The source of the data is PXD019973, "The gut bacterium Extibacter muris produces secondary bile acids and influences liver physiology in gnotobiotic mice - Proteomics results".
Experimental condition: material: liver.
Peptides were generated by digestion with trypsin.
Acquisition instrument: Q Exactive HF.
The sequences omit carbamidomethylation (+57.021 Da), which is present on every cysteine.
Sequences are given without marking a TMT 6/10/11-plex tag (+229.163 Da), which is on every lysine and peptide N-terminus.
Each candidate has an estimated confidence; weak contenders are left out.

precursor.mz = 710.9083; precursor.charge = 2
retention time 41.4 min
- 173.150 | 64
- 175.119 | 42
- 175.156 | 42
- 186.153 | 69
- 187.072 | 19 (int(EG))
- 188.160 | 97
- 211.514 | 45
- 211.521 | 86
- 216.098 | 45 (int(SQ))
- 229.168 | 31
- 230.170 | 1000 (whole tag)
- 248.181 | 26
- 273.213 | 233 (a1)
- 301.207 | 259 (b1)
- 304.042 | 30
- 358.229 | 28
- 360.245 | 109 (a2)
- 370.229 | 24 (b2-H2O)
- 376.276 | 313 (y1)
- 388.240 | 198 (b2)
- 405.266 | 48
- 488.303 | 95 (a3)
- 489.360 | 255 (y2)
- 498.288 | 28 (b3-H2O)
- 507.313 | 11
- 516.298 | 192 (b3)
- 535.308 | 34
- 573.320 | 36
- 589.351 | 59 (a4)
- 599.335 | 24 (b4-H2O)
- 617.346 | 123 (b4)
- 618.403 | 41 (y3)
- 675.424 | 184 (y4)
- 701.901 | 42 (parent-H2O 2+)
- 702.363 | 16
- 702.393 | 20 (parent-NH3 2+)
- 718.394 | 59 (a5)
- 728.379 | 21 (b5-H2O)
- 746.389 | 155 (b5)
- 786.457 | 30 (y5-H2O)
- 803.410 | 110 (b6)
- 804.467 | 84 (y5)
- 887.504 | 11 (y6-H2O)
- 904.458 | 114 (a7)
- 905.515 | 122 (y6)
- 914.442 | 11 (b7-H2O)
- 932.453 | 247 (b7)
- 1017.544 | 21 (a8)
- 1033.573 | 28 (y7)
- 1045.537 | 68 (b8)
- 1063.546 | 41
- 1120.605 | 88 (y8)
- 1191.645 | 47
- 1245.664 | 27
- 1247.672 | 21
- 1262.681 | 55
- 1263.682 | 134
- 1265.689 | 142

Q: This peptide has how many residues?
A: Length: 9 residues.

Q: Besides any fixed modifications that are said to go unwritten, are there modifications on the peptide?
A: No, none to report.

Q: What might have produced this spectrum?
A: ASQTEGELK
How sure: 99%
Not ruled out: none

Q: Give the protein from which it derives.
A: BolA-like protein 3 (Bola3, Q8CEI1), residues 30 to 38.

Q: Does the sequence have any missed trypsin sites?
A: No missed sites.